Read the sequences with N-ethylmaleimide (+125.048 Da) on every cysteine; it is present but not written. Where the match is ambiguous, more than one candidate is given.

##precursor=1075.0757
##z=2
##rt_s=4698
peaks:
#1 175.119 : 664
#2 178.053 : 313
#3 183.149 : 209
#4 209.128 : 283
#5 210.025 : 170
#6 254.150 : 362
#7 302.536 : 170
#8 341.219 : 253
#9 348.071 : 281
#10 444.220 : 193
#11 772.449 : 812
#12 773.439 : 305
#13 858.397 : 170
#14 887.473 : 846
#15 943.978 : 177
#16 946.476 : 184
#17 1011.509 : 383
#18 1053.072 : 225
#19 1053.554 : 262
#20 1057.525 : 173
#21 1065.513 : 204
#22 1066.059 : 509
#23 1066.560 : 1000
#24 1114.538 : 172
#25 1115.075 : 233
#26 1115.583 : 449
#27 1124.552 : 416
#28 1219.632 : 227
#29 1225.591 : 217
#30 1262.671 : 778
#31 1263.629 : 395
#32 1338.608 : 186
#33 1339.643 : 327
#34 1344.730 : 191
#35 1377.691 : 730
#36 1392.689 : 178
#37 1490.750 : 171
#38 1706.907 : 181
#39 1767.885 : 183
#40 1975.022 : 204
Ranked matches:
1. SRAEYVVTKLDDLINWAR | 90%
Mods: none; Molecular formula: C96H153N27O29; Theoretical neutral mass: 2148.1328 Da; Error: +1.9 ppm; Intensity explained: 51%; Cleavages seen: 6 of 17; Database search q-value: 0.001; Organism: Rattus norvegicus; Residues the ladder does not order: S1-E4, Y5-V7, T8-K9, L10-D11, L13-A17
Identified fragments:
  175.119 y1
  772.449 y6
  887.473 y7
  1115.583 y9
  1344.730 y11
  444.220 b4
  1262.671 b11
  1377.691 b12
  1975.022 b17
  943.978 b16-NH3 2+
  1066.059 prec-H2O 2+
  1066.560 prec-NH3 2+
  341.219 int LIN

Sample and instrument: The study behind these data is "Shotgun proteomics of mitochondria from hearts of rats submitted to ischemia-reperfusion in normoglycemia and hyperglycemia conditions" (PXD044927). Origin (species): Rattus norvegicus. Proteins were digested with trypsin. The spectra were recorded on Q Exactive HF.